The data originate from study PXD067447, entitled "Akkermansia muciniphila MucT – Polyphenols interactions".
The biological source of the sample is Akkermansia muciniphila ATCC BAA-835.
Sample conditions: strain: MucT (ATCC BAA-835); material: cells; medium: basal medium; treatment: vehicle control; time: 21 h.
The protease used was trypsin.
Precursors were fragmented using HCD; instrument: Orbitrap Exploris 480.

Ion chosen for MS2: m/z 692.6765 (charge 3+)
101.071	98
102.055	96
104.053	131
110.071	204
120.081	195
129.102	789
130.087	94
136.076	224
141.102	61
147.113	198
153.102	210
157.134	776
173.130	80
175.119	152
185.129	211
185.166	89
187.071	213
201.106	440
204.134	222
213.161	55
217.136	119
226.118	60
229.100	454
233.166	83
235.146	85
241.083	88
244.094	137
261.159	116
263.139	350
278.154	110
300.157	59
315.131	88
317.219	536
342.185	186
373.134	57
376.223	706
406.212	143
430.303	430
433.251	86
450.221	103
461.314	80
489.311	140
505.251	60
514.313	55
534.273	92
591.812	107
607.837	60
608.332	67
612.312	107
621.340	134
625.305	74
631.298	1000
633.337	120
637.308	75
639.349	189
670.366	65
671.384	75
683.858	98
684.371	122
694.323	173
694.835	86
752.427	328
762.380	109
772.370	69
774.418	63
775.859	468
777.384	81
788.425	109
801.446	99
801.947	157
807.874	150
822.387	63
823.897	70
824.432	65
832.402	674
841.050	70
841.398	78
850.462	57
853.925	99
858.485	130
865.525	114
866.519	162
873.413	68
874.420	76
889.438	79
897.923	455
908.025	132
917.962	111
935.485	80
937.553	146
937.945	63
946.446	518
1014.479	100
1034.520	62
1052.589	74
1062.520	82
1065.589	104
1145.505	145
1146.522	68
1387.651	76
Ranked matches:
- AIPMIYNKMDHEVQGAMK	0.99
Theoretical neutral mass: 2075.0002 Da; Precursor error: +3.6 ppm; Protein match: Peptidase M16 domain protein (Amuc_0576, B2UPD6); Taxon: Akkermansia muciniphila; Precursor neutral mass: 2075.008 Da
Fragment assignments:
mz,ion
101.071,immonium Q
102.055,immonium E
104.053,immonium M
110.071,immonium H
129.102,y1-H2O
130.087,y1-NH3
136.076,immonium Y
147.113,y1
157.134,a2
185.129,b2
278.154,y2
342.185,internal IPM
406.212,y4
450.221,y8^2+
505.251,internal PMIY
534.273,y5
631.298,y16^3+
633.337,y6
637.308,y11^2+
694.323,y12^2+
762.380,y7
775.859,y13^2+
823.897,y14-NH3^2+
832.402,y14^2+
897.923,y15^2+
937.945,y16-NH3^2+
946.446,y16^2+
1014.479,y9
1145.505,y10
1387.651,y12